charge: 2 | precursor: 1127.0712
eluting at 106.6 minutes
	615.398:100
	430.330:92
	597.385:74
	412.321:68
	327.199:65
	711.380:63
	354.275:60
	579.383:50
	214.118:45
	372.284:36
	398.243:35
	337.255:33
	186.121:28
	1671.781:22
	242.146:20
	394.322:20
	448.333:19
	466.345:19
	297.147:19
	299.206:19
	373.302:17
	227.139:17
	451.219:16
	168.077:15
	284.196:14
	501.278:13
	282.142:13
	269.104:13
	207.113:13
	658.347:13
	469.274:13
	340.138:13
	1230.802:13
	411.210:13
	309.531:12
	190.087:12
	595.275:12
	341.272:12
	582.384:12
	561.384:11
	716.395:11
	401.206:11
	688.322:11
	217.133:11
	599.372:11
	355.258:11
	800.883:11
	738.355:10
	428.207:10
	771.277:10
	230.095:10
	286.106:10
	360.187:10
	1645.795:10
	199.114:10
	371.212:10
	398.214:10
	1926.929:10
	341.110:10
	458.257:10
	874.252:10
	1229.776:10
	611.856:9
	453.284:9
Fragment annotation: 1671.78 is y14; 1926.93 is y17; 327.20 is b4; 398.24 is b5; 299.21 is a4
What it could be:
- ALAAALATAQEYSEISMEQKK, probability 60%

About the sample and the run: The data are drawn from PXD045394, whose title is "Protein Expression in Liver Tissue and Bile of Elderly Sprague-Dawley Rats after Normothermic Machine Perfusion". The sample was obtained from Rattus norvegicus. Conditions of this sample: strain: Sprague-Dawley; material: liver tissue. The sample was digested using trypsin. Spectra were acquired on impact II.